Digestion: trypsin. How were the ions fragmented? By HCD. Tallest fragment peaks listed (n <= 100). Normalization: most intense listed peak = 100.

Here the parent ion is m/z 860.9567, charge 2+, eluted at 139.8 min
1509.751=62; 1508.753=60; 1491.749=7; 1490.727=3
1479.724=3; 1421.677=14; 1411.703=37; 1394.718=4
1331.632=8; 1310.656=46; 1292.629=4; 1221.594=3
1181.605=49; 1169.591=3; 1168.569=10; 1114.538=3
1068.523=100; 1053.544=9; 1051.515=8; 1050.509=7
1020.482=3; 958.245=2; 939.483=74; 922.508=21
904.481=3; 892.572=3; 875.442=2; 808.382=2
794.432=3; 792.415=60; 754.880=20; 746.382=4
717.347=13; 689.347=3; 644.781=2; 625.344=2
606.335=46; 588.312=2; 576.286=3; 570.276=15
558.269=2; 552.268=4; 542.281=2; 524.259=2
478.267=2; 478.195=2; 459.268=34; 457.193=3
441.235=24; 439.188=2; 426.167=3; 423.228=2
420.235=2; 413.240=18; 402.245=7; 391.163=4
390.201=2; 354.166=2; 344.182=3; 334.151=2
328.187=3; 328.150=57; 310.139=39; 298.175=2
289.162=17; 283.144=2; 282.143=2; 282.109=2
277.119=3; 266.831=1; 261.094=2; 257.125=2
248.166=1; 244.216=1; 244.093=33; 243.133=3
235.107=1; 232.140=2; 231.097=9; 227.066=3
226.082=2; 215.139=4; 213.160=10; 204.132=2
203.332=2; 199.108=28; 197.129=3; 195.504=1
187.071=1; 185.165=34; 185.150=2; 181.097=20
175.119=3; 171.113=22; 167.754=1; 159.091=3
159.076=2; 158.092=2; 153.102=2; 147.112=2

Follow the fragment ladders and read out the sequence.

The precursor m/z of 860.9567 at charge 2+ translates to a neutral mass of 1719.899 Da.

y ions: C-terminus first, starting mass water plus a proton (19.018):
y1 175.119: +156.101 = R
y2 232.140: +57.021 = G
y3 289.162: +57.022 = G
y4 402.245: +113.083 = L/I
y5 459.268: +57.023 = G
y6 606.335: +147.067 = F
y7 792.415: +186.080 = W
y8 939.483: +147.068 = F
y9 1068.523: +129.040 = E
y10 1181.605: +113.082 = L/I
y11 1310.656: +129.051 = E
y12 1411.703: +101.047 = T
y13 1508.753: +97.050 = P
Whole peptide (MH+) minus the last y ion: 212.15 = a gap that may be L/I + V (this step gives no order)

Result: (212.15 Da)PTELEFWFGLGGR, incomplete where a mass is shown. I and L are not distinguished.

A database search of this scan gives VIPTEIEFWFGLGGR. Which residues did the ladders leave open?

Gap 212.15 -> VI (212.152)
Total: 1719.898 Da calculated, 1719.899 Da from the precursor.

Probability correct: 99%
Peaks accounted for: 158.09 y1-NH3 | 159.09 W immonium | 171.11 internal GL | 175.12 y1 | 181.10 internal PT-H2O | 185.17 a2 | 199.11 internal PT | 213.16 b2 | 215.14 internal EI-CO | 231.10 internal TE | 232.14 y2 | 243.13 internal EI | 277.12 internal EF | 289.16 y3 | 310.14 internal PTE-H2O | 328.15 internal PTE | 344.18 internal TEI | 390.20 internal IEF | 402.25 y4 | 441.24 internal IPTE | 459.27 y5 | 570.28 internal PTEIE | 576.29 internal IEFW | 606.34 y6 | 717.35 internal PTEIEF | 754.88 y13^2 | 792.42 y7 | 939.48 y8 | 1050.51 y9-H2O | 1051.52 y9-H2O 13C | 1068.52 y9 | 1181.61 y10 | 1292.63 y11-H2O | 1310.66 y11 | 1411.70 y12 | 1490.73 y13-H2O | 1508.75 y13 | 1509.75 y13 13C
Further peaks fit a co-eluting peptide: DQFYDMPSLFMSLK, 2+, precursor 861.40. Ions: 147.11 y1 | 244.09 b2 | 391.16 b3 | 478.27 y4 | 922.51 y8 | 1053.54 y9 | 1168.57 y10 | 1331.63 y11